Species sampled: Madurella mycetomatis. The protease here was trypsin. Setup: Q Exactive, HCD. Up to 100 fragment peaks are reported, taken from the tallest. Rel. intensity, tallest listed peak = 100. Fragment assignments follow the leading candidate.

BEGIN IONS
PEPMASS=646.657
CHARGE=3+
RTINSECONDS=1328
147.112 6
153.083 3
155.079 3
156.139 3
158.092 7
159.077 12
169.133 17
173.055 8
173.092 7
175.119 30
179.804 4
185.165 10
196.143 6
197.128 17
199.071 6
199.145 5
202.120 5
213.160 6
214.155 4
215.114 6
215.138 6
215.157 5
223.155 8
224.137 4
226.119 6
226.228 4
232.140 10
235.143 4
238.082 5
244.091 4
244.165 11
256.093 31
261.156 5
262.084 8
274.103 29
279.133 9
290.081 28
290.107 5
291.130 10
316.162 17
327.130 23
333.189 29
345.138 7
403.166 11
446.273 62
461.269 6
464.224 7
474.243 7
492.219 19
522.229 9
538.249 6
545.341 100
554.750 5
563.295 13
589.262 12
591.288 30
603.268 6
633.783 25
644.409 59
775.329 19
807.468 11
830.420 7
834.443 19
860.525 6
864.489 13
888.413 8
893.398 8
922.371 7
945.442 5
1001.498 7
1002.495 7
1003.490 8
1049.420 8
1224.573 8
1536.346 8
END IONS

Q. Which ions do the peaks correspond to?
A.
175.119 y(1)
232.140 y(2)
333.189 y(3)
446.273 y(4)
545.341 y(5)
644.409 y(6)
807.468 y(7)
864.489 y(8)
159.077 b(2)
274.103 b(3)
158.092 y(1)-NH3
215.114 y(2)-NH3
316.162 y(3)-NH3
256.093 b(3)-H2O
173.055 internal GD
185.165 internal VI-CO
197.128 internal IT-H2O
199.145 internal VV
213.160 internal VI
215.138 internal IT
244.091 internal DQ

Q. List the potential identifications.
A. TGDQGKKDEDGYVVITGR (prob. 99%)